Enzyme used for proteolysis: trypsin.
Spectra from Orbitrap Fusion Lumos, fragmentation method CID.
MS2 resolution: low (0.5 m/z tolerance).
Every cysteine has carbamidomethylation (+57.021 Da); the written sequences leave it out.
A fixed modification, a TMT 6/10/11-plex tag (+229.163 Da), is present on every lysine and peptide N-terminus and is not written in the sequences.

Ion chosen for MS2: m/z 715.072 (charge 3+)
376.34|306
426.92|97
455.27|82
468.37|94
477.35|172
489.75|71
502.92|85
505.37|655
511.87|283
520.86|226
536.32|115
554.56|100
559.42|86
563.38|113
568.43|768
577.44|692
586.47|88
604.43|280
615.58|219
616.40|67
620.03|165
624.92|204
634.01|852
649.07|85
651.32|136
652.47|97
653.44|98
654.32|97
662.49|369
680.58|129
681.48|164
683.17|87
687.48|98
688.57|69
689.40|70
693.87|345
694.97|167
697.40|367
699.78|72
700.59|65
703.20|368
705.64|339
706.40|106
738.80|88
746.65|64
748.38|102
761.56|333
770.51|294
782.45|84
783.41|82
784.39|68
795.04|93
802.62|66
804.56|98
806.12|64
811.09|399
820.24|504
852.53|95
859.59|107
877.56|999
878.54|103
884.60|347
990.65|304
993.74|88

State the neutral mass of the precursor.
The value is 2142.194 Da, the product of (m/z − 1.00728) and 3.

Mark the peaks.
376.34 is y1+, 505.37 is y2+, 604.43 is y3+, 705.64 is y4+, 877.56 is y6+, 990.65 is y7+, 852.53 is b6+, 426.92 is b6++, 520.86 is b8++, 577.44 is b9++, 634.01 is b10++, 662.49 is b11++, 770.51 is b13++, 820.24 is b14++, 884.60 is b15++, 586.47 is y3-H2O+, 802.62 is y5-H2O+, 511.87 is b8-H2O++, 624.92 is b10-H2O++, 653.44 is b11-H2O++, 477.35 is b7++ or y11+++, 687.48 is y4-H2O+ or a5+, 878.54 is y6+ isotope

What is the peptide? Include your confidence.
{"SLGIDHTSLLGDTVEK": 0.99}

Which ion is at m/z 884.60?
The peak at m/z 884.60 belongs to b15++, i.e. the first 15 residues (SLGIDHTSLLGDTVE), charge 2+.

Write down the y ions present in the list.
y1, y2, y3, y4, y6 and y7.